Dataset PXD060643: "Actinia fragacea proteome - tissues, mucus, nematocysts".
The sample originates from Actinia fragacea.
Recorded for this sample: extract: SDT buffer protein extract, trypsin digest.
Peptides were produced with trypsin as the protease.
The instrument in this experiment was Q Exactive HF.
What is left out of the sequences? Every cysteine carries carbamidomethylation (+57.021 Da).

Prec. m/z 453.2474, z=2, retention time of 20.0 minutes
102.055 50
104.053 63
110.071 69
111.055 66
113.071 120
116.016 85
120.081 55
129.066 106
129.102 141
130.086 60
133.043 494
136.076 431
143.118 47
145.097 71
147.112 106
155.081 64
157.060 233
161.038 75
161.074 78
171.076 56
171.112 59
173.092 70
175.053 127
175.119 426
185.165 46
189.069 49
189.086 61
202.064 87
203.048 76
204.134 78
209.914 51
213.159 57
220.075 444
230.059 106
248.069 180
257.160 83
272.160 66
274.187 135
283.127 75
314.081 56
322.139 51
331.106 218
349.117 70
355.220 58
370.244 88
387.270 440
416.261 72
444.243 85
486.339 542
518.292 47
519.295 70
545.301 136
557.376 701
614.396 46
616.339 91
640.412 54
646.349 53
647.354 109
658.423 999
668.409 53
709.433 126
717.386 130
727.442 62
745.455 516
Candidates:
1) CSTAVLVR: confident
Theoretical neutral mass: 904.4800 Da; Precursor mass error: +0.2 ppm; Bond coverage: 7 of 7; Observed mass: 904.480 Da
Peak identities: 133.04 a1 | 143.12 int AV-28 | 145.10 int TA-28 | 155.08 int TA-18 | 171.08 int ST-18 | 171.11 int AV | 173.09 int TA | 175.12 y1 | 185.17 int VL-28 | 189.09 int ST | 213.16 int VL | 220.08 a2 | 230.06 b2-18 | 248.07 b2 | 257.16 y2-17 | 272.16 int TAV | 274.19 y2 | 331.11 b3-18 | 349.12 b3 | 370.24 y3-17 | 387.27 y3 | 444.24 precursor-18(2+) | 486.34 y4 | 557.38 y5 | 640.41 y6-18 | 658.42 y6 | 727.44 y7-18 | 745.46 y7